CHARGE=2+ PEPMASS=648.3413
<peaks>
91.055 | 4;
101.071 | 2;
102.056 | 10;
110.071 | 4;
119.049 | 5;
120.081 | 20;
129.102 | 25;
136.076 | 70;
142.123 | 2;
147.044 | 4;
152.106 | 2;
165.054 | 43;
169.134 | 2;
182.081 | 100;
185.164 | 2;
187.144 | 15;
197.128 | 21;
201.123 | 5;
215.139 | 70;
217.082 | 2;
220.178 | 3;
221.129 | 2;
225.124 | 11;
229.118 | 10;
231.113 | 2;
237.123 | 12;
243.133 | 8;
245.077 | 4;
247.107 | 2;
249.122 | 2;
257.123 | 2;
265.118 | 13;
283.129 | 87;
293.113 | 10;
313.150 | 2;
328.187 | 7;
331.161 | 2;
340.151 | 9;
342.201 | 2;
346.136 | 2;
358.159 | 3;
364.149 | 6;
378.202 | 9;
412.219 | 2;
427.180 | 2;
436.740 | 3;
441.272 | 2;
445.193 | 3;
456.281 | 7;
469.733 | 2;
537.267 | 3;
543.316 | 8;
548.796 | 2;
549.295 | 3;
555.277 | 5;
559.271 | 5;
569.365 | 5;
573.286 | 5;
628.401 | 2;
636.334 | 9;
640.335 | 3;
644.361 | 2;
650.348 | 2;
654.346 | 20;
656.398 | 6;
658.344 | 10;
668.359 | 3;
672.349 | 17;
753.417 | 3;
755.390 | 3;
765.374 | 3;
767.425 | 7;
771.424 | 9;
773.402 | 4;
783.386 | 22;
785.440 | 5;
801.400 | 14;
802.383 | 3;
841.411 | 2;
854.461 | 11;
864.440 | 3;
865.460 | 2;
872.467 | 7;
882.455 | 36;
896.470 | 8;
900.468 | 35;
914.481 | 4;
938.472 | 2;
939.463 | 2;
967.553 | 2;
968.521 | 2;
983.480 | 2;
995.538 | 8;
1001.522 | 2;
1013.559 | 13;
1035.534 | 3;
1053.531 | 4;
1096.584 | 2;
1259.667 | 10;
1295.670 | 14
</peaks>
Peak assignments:
182.081 → y1
283.129 → y2
1053.531 → y9
243.133 → b2
358.159 → b3
445.193 → b4
573.286 → b5
672.349 → b6
801.400 → b7
900.468 → b8
1013.559 → b9
265.118 → y2-H2O
378.202 → y3-H2O
1035.534 → y9-H2O
225.124 → b2-H2O
340.151 → b3-H2O
427.180 → b4-H2O
555.277 → b5-H2O
654.346 → b6-H2O
783.386 → b7-H2O
882.455 → b8-H2O
995.538 → b9-H2O
1096.584 → b10-H2O
548.796 → b10-H2O²⁺
549.295 → b10-NH3²⁺
102.056 → a1
215.139 → a2
644.361 → a6
773.402 → a7
872.467 → a8
1295.670 → p
201.123 → internal-LD-CO
229.118 → internal-LD
313.150 → internal-DSK-H2O
328.187 → internal-VEV
331.161 → internal-DSK
342.201 → internal-EVL
441.272 → internal-VEVL
456.281 → internal-KVEV
136.076 → Y immonium
Assignment: ELDSKVEVLTY
Estimated probability: 99%
Modifications: none
Molecular formula: C58H94N12O21
Calculated monoisotopic mass: 1294.6656 Da
Precursor error: +1.9 ppm
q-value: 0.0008
Source protein: Sorting nexin-7 (SNX7, Q9UNH6)
Precursor neutral mass: 1294.668 Da
Residues whose order the peaks leave open: E1-L2

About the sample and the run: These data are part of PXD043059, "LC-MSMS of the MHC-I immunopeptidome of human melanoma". Source species: Homo sapiens. Sample conditions: extract: MHC class I immunoprecipitated peptides. The peptides were analyzed without enzymatic digestion. Analysis was carried out on orbitrap.